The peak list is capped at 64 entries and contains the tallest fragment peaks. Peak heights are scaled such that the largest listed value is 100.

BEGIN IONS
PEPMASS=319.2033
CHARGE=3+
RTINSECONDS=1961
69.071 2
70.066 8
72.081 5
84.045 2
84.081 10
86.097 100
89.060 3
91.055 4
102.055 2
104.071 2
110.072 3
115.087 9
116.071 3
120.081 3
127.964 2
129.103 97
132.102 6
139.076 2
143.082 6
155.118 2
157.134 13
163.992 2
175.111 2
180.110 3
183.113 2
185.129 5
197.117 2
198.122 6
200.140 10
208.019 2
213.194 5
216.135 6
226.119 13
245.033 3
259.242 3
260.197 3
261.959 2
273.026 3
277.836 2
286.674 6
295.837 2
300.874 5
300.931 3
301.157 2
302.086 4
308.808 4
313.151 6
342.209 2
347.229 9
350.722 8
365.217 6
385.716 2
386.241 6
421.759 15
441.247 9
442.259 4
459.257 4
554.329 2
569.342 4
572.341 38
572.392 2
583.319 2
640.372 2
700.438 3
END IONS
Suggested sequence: LAAKPQSKL, secure
Modifications: none
Formula: C43H78N12O12
Mass error: +1.9 ppm
Protein: Catenin alpha-1 (CTNNA1, P35221)
Observed mass: 954.588 Da
Residues whose order the peaks leave open: P5-Q6
Annotated peaks: 132.10 y1 +L | 260.20 y2 +K | 347.23 y3 +S | 572.34 y5 +PQ | 286.67 y5++ | 700.44 y6 +K | 350.72 y6++ | 386.24 y7++ +A | 421.76 y8++ +A | 185.13 b2 +LA | 554.33 y5-H2O | 342.21 y6-NH3++ | 157.13 a2 | 115.09 internal AA-CO | 143.08 internal AA | 200.14 internal AK | 216.14 internal SK | 226.12 internal PQ | 313.15 internal PQS | 441.25 internal KPQS | 70.07 imm. P | 84.05 imm. Q-NH3 | 84.08 imm. K-NH3 | 86.10 imm. L/I

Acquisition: The biological material was derived from Homo sapiens. Sample conditions: strain: HAP1; material: cultured cells; extract: HLA class I immunopeptides (W6/32 immunoprecipitation). No protease step here; the peptides were measured undigested. The instrument was Q Exactive HF, and the fragmentation method was HCD.